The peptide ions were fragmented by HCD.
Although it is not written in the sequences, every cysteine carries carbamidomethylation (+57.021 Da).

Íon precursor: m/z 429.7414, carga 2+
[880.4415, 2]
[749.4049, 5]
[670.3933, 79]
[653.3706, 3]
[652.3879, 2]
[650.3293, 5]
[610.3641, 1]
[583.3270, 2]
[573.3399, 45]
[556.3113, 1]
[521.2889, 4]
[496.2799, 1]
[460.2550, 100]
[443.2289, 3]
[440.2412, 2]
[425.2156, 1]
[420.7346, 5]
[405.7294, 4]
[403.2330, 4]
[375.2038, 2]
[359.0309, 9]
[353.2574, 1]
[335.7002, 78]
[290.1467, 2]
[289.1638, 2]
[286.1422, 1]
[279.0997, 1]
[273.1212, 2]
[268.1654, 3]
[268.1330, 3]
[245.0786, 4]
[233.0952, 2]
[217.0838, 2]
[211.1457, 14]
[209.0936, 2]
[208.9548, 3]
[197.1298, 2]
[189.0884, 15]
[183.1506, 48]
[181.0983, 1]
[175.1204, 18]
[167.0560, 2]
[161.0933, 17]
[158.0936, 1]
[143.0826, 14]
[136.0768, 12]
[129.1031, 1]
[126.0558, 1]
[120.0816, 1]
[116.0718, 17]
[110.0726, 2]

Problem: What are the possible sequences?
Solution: STPIGLDR 99%

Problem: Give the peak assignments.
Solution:
y(4) 460.2550
y(6) 670.3933
y(6)++ 335.7002
internal PI-CO 183.1506
y(5) 573.3399
y(1) 175.1204
a(2) 161.0933
b(2) 189.0884
internal PI 211.1457
precursor-H2O++ 420.7346
y(3) 403.2330
y(4)-NH3 443.2289
b(3)-H2O 268.1330
internal PIG 268.1654
y(6)-NH3 653.3706
y(6)-H2O 652.3879
y(2) 290.1467
y(2)-NH3 273.1212
internal PIGLD 496.2799
y(1)-NH3 158.0936
b(3) 286.1422
y(5)-NH3 556.3113

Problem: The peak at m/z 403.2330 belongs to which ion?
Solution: The ion y(3) gives the peak at m/z 403.2330; it corresponds to the last 3 residues (LDR), charge 1+.

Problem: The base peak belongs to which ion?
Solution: m/z 460.2550: y(4), the last 4 residues (GLDR), charge 1+.

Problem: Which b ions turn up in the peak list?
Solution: b2 and b3.